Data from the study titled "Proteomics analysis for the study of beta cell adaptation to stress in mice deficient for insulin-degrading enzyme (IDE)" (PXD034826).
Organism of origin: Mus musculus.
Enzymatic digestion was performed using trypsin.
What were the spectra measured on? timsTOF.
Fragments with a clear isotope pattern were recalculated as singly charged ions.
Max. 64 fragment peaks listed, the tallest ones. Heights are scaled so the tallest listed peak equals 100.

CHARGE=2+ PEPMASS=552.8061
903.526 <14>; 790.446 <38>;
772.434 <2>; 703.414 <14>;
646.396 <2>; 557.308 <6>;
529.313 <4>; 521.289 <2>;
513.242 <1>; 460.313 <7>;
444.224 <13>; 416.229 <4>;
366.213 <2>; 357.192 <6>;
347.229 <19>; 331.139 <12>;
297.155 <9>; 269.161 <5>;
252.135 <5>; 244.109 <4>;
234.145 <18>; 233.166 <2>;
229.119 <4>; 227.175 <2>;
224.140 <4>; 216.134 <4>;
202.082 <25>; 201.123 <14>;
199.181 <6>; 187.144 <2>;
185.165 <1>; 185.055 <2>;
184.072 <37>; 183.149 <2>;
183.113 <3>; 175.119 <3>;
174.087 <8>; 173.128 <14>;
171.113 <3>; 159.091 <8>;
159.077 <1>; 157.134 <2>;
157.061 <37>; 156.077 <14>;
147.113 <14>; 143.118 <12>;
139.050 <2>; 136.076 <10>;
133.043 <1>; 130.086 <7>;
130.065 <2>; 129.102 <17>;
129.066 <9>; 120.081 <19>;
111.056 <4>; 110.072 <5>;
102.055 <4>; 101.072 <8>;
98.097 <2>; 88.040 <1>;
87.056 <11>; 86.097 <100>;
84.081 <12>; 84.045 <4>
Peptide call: [+57.0215]-GSLSGWILSK 70%; or another sequence or form 30%
Peak assignments: {"imm K-NH3": 84.08, "imm L/I": 86.10, "a1": 87.06, "y1-H2O": 129.10, "y1-NH3": 130.09, "y1": 147.11, "imm W": 159.09, "int SL-CO": 173.13, "a2": 174.09, "int SL-H2O": 183.11, "b2-H2O": 184.07, "int IL-CO": 199.18, "int SL": 201.12, "b2": 202.08, "y2-H2O": 216.13, "int IL": 227.18, "y2": 234.15, "int GW": 244.11, "b3-H2O": 297.16, "int SGW": 331.14, "y3": 347.23, "int GWI": 357.19, "int LSGW": 444.22, "y4": 460.31, "y5": 646.40, "y6": 703.41, "y7-H2O": 772.43, "y7": 790.45, "y8": 903.53}